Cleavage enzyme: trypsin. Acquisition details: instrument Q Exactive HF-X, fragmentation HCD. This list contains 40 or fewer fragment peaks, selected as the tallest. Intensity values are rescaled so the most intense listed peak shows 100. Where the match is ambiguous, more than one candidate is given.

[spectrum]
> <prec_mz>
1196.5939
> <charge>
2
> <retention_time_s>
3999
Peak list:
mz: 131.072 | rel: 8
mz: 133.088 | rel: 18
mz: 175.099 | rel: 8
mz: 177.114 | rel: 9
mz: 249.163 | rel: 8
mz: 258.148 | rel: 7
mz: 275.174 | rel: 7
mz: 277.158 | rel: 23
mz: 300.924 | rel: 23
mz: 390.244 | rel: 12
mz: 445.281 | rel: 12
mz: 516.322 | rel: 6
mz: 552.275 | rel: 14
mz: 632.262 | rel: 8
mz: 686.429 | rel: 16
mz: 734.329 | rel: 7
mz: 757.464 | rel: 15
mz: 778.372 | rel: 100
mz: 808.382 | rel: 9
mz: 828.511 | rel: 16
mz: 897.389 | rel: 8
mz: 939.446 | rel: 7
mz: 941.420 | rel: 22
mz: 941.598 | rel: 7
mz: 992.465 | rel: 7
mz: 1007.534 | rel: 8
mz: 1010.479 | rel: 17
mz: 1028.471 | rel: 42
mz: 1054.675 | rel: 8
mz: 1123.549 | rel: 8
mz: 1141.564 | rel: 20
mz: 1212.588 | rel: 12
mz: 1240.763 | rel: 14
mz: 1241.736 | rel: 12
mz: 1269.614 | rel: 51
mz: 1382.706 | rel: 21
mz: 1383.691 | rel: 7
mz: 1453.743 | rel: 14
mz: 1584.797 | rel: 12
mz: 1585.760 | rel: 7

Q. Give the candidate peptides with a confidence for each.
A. IYLASMEMALGAISYPEFEEK
Estimated probability: 99%
Runners-up: -

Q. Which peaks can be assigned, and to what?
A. 552.275 y4, 778.372 y6, 1028.471 y8, 1141.564 y9, 1212.588 y10, 1269.614 y11, 1382.706 y12, 1453.743 y13, 1584.797 y14, 277.158 b2, 390.244 b3, 939.446 b8, 1010.479 b9, 1123.549 b10, 258.148 y2-H2O, 992.465 b9-H2O, 249.163 a2, 632.262 PEFEE internal